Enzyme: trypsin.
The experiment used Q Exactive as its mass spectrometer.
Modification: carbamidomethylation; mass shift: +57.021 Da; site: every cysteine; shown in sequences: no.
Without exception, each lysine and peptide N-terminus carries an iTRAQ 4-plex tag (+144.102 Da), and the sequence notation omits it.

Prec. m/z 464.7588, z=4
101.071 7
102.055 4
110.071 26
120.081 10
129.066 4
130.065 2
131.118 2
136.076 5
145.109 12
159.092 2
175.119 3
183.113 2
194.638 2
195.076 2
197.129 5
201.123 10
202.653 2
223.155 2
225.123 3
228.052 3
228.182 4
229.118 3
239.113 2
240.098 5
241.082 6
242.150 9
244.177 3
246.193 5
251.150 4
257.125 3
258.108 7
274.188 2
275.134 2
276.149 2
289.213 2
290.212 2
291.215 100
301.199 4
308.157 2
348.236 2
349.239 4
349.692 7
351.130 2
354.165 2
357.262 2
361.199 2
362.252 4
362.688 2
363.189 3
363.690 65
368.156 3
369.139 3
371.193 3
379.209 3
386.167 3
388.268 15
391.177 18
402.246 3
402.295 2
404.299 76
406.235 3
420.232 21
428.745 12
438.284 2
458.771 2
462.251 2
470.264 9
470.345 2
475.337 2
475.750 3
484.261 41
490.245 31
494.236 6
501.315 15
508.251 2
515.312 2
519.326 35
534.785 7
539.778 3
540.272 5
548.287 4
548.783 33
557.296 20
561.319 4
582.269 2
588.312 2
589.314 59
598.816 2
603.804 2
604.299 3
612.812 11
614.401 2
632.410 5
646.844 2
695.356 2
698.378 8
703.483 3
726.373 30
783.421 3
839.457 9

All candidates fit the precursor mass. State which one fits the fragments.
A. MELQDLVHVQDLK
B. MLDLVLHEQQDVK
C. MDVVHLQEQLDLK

MDVVHLQEQLDLK, option C. How many b and y ions match? 6 for A, 3 for B and 16 for C.

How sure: near certain
Labelled peaks: y1+ = 291.215; y2+ = 404.299; y2++ = 202.653; y3+ = 519.326; y4+ = 632.410; b1+ = 276.149; b2+ = 391.177; b3+ = 490.245; b4+ = 589.314; b5+ = 726.373; b5++ = 363.690; b6+ = 839.457; b6++ = 420.232; b7++ = 484.261; b8++ = 548.783; b9++ = 612.812; y1-NH3+ = 274.188; y3-H2O+ = 501.315; y4-H2O+ = 614.401; b7-NH3++ = 475.750; b8-H2O++ = 539.778; b8-NH3++ = 540.272; b9-H2O++ = 603.804; b9-NH3++ = 604.299; a3+ = 462.251; a4+ = 561.319; a5+ = 698.378; internal-LD-CO = 201.123; internal-HL-CO = 223.155; internal-LD = 229.118; internal-QE-H2O = 240.098; internal-LQ = 242.150; internal-HL = 251.150; internal-QE = 258.108; internal-QEQ-H2O = 368.156; internal-LQE = 371.193; internal-HLQ = 379.209; internal-QEQ = 386.167; internal-QLDL = 470.264; internal-HLQE = 508.251; immonium Q = 101.071; immonium E = 102.055; immonium H = 110.071; whole tag = 145.109